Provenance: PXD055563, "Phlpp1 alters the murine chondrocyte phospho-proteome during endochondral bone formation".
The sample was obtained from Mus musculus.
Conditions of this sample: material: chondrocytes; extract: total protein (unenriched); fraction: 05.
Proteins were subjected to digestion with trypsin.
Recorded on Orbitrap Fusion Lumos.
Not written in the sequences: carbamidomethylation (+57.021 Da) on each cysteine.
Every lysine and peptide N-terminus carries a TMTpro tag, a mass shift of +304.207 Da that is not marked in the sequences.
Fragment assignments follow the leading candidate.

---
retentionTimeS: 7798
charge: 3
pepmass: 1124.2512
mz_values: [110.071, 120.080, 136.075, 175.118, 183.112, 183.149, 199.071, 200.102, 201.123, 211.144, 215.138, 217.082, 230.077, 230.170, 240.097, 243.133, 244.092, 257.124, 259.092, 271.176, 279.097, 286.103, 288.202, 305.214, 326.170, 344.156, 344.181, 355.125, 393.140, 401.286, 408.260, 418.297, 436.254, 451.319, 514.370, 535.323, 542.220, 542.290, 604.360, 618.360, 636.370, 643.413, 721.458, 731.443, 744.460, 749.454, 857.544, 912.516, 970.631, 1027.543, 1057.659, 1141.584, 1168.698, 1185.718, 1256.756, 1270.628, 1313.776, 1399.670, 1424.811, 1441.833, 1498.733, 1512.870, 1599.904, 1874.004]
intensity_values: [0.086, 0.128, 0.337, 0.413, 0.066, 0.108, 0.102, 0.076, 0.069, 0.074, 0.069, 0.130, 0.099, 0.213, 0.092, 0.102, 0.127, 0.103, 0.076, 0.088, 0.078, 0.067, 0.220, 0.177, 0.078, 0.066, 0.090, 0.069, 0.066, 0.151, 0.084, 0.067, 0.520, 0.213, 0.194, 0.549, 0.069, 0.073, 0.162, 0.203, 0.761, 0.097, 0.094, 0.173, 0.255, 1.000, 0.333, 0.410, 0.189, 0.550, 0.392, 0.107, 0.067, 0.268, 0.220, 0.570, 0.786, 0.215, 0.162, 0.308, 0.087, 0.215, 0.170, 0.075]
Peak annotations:
| m/z | ion |
|---|---|
| 175.118 | y1 +R |
| 288.202 | y2 +L |
| 401.286 | y3 +I |
| 514.370 | y4 +L |
| 643.413 | y5 +E |
| 744.460 | y6 +T |
| 857.544 | y7 +L |
| 970.631 | y8 +L |
| 1057.659 | y9 +S |
| 1185.718 | y10 +Q |
| 1256.756 | y11 +A |
| 1313.776 | y12 +G |
| 1441.833 | y13 +Q |
| 1512.870 | y14 +A |
| 1599.904 | y15 +S |
| 436.254 | b1 +M |
| 535.323 | b2 +V |
| 636.370 | b3 +T |
| 749.454 | b4 +L |
| 912.516 | b5 +Y |
| 1027.543 | b6 +D |
| 1141.584 | b7 +N |
| 1270.628 | b8 +E |
| 1399.670 | b9 +E |
| 1498.733 | b10 +V |
| 271.176 | y2-NH3 |
| 1168.698 | y10-NH3 |
| 1424.811 | y13-NH3 |
| 618.360 | b3-H2O |
| 731.443 | b4-H2O |
| 408.260 | a1 |
| 721.458 | a4 |
| 183.112 | VT-H2O internal |
| 199.071 | SE-H2O internal |
| 200.102 | AQ internal |
| 201.123 | VT internal |
| 215.138 | TL internal |
| 217.082 | SE internal |
| 230.077 | DN internal |
| 243.133 | EL internal |
| 244.092 | NE internal |
| 257.124 | AQG internal |
| 259.092 | EE internal |
| 279.097 | YD internal |
| 326.170 | LTE-H2O internal |
| 344.156 | SAQG internal |
| 344.181 | LTE internal |
| 393.140 | YDN internal |
| 136.075 | immonium Y |
| 305.214 | whole tag |
Sequence: MVTLYDNEEVGSESAQGAQSLLTELILR
Estimated confidence: secure
Modified residues: only the fixed ones
Molecular formula: C139[13C]7H241N35[15N]2O51S
Precursor mass error: +0.6 ppm
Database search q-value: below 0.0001
Neutral mass: 3369.732 Da